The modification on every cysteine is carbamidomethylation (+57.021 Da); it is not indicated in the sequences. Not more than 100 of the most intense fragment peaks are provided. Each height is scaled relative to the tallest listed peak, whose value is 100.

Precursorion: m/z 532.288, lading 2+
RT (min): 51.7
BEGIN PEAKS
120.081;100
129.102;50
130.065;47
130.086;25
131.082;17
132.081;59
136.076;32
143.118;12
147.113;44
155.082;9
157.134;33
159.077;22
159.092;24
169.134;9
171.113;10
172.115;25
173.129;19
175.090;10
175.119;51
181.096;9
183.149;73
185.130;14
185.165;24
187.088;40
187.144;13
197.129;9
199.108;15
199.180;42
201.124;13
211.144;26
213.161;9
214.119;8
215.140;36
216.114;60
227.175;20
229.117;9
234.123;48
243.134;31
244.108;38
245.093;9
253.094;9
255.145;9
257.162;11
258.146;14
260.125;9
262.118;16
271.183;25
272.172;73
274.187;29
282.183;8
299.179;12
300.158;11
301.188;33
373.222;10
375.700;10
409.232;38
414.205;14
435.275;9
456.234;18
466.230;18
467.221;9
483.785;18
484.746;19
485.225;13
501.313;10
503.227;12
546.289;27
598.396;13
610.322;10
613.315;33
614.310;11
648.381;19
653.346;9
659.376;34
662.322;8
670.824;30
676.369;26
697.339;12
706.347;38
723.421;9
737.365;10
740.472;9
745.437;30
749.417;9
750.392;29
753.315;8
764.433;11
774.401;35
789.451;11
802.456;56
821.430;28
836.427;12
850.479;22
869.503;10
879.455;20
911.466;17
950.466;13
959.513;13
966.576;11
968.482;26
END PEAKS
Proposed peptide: NFGPFINVR (confidence 0.99)
Modifications: none | Explained intensity: 19% | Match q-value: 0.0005 | Residues whose order the peaks leave open: N1-F2, I6-N7
Fragment matches: 120.081 [imm F]; 175.119 [y_1]; 234.123 [a_2]; 244.108 [b_2-H2O]; 245.093 [b_2-NH3]; 257.162 [y_2-NH3]; 262.118 [b_2]; 274.187 [y_2]; 373.222 [y_6++]; 501.313 [y_4]; 648.381 [y_5]; 745.437 [y_6]; 802.456 [y_7]

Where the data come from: Recorded for this sample: organism: Metallosphaera javensis; material: whole cells; treatment: none (host monoculture). Digested with trypsin. The instrument in this experiment was Orbitrap Exploris 480; ions were fragmented by HCD.